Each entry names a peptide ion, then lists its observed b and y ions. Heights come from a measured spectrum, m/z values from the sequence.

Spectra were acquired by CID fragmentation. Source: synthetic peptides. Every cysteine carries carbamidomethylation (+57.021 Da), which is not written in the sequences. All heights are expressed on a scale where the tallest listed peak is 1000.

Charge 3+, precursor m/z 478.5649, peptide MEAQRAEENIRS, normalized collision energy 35
    188.121[20] "y3 2+"
    261.090[80] "b2"
    262.151[20] "y2"
    332.127[10] "b3"
    408.687[20] "b7 2+"
    460.186[10] "b4"
    487.754[20] "y8 2+"
    489.278[20] "y4"
    551.784[80] "y9 2+"
    587.302[1000] "y10 2+"
    618.321[20] "y5"
    651.823[270] "y11 2+"

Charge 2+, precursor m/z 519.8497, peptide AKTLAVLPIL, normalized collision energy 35
    342.239[160] "y3"
    397.760[20] "b8 2+"
    414.271[30] "b4"
    454.302[100] "b9 2+"
    455.323[1000] "y4"
    485.308[30] "b5"
    554.391[20] "y5"
    584.377[970] "b6"
    625.428[30] "y6"
    697.461[200] "b7"
    839.560[10] "y8"
    907.598[70] "b9"

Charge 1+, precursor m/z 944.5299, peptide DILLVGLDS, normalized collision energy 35
    342.202[80] "b3"
    455.286[120] "b4"
    490.251[100] "y5"
    554.355[430] "b5"
    603.335[120] "y6"
    611.376[270] "b6"
    716.419[60] "y7"
    724.460[1000] "b7"
    829.503[20] "y8"
    839.487[510] "b8"

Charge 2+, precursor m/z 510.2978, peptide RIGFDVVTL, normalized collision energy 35
    233.150[560] "y2"
    332.218[70] "y3"
    431.286[110] "y4"
    444.751[1000] "b8 2+"
    474.282[20] "b4"
    589.309[120] "b5"
    688.378[270] "b6"
    787.446[450] "b7"
    888.494[310] "b8"

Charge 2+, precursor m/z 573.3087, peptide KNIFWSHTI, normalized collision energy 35
    233.150[151] "y2"
    243.145[57] "b2"
    356.229[76] "b3"
    370.208[76] "y3"
    452.240[38] "y7 2+"
    457.241[434] "y4"
    503.298[170] "b4"
    507.761[1000] "b8 2+"
    509.261[57] "y8 2+"
    643.320[151] "y5"
    689.377[208] "b5"
    776.409[57] "b6"
    790.388[226] "y6"
    903.472[113] "y7"
    913.468[264] "b7"
    1014.516[19] "b8"
    1017.515[453] "y8"

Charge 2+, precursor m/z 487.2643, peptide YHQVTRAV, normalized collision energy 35
    273.174[80] "y5 2+"
    301.130[900] "b2"
    345.224[30] "y3"
    393.206[100] "b6 2+"
    405.733[370] "y7 2+"
    429.188[360] "b3"
    446.272[140] "y4"
    528.257[60] "b4"
    545.341[280] "y5"
    629.304[10] "b5"
    673.399[1000] "y6"

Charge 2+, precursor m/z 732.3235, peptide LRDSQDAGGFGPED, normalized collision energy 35
    270.192[50] "b2"
    360.140[230] "y3"
    385.219[20] "b3"
    417.162[350] "y4"
    472.251[90] "b4"
    552.757[30] "b11 2+"
    564.230[110] "y5"
    600.310[250] "b5"
    601.283[460] "b12 2+"
    621.251[160] "y6"
    665.805[900] "b13 2+"
    675.781[150] "y13 2+"
    678.273[390] "y7"
    715.337[280] "b6"
    749.310[100] "y8"
    786.374[450] "b7"
    843.396[210] "b8"
    864.337[70] "y9"
    900.417[230] "b9"
    1047.485[1000] "b10"
    1079.428[10] "y11"
    1104.507[370] "b11"
    1194.455[80] "y12"

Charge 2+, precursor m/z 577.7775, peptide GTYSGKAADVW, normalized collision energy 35
    205.097[380] "y1"
    304.166[130] "y2"
    322.140[10] "b3"
    409.172[80] "b4"
    419.193[60] "y3"
    426.198[20] "b9 2+"
    466.193[20] "b5"
    475.733[180] "b10 2+"
    490.230[40] "y4"
    498.743[200] "y9 2+"
    549.267[40] "y10 2+"
    561.267[80] "y5"
    594.288[30] "b6"
    665.325[30] "b7"
    689.362[40] "y6"
    736.362[160] "b8"
    746.383[160] "y7"
    833.415[130] "y8"
    851.389[160] "b9"
    950.458[1000] "b10"
    996.479[40] "y9"

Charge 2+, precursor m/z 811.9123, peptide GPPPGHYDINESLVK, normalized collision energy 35
    446.297[40] "y4"
    543.267[40] "b6"
    632.783[20] "b12 2+"
    686.349[20] "y12 2+"
    689.383[60] "y6"
    706.331[40] "b7"
    734.875[1000] "y13 2+"
    738.859[20] "b14 2+"
    783.402[60] "y14 2+"
    802.467[150] "y7"
    821.358[30] "b8"
    917.494[50] "y8"
    934.442[20] "b9"
    1048.485[10] "b10"
    1080.557[80] "y9"
    1177.527[40] "b11"
    1217.616[30] "y10"
    1264.559[10] "b12"
    1274.638[30] "y11"
    1371.690[200] "y12"
    1377.643[40] "b13"
    1468.743[150] "y13"
    1476.712[30] "b14"

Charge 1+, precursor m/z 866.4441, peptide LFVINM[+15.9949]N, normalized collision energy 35
    261.160[27] "b2"
    280.096[205] "y2"
    360.228[247] "b3"
    394.139[1000] "y3"
    473.312[164] "b4"
    507.223[835] "y4"
    587.355[411] "b5"
    606.292[767] "y5"
    734.391[712] "b6"
    753.360[68] "y6"

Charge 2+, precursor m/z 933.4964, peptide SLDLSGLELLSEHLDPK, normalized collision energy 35
    316.150[10] "b3"
    359.193[20] "y3"
    472.277[20] "y4"
    516.266[30] "b5"
    573.288[10] "b6"
    609.336[60] "y5"
    686.372[10] "b7"
    719.383[40] "y13 2+"
    738.378[40] "y6"
    775.925[200] "y14 2+"
    811.917[20] "b15 2+"
    815.415[40] "b8"
    825.410[200] "y7"
    833.438[90] "y15 2+"
    860.444[10] "b16 2+"
    889.980[20] "y16 2+"
    938.494[20] "y8"
    1041.583[50] "b10"
    1051.578[100] "y9"
    1128.615[20] "b11"
    1180.621[120] "y10"
    1293.705[30] "y11"
    1350.726[80] "y12"
    1394.716[40] "b13"
    1437.758[50] "y13"
    1507.800[80] "b14"
    1622.827[1000] "b15"

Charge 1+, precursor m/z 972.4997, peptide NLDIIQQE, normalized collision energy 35
    276.119[19] "y2"
    343.161[167] "b3"
    404.178[259] "y3"
    456.245[370] "b4"
    517.262[296] "y4"
    569.329[463] "b5"
    630.346[93] "y5"
    697.388[556] "b6"
    745.373[130] "y6"
    825.446[1000] "b7"
    858.457[37] "y7"